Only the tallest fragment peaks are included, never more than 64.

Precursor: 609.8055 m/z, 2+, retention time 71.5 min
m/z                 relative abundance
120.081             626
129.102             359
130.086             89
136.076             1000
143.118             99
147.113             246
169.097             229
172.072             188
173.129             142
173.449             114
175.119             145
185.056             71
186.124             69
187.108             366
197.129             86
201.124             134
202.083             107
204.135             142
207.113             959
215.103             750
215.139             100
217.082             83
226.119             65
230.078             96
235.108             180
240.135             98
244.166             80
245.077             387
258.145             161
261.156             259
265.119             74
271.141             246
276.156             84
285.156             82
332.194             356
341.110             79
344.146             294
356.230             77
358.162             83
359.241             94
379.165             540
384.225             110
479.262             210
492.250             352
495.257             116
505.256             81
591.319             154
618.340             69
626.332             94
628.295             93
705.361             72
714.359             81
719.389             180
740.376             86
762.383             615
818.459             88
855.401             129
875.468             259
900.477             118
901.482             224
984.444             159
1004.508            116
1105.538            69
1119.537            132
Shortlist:
1. VDELGNVICEK (99%)
Error: +0.2 ppm
Species: Fusobacterium nucleatum
Observed mass: 1217.596 Da
Order not shown by the fragments: none
Matched peaks:
mz,ion
147.113,y1
276.156,y2
379.165,y3
492.250,y4
591.319,y5
705.361,y6
762.383,y7
875.468,y8
1004.508,y9
1119.537,y10
215.103,b2
344.146,b3
628.295,b6
129.102,y1-18
130.086,y1-17
258.145,y2-18
187.108,a2
271.141,internal-GNV
285.156,internal-LGN
358.162,internal-DEL
384.225,internal-LGNV

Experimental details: Taxon: Fusobacterium nucleatum subsp. nucleatum ATCC 23726. Experimental condition: strain: ATCC 23726; material: cells; genome: NZ_CP028109.1. Proteolysis: trypsin. Instrument used: Orbitrap Fusion. Fragmentation used: HCD.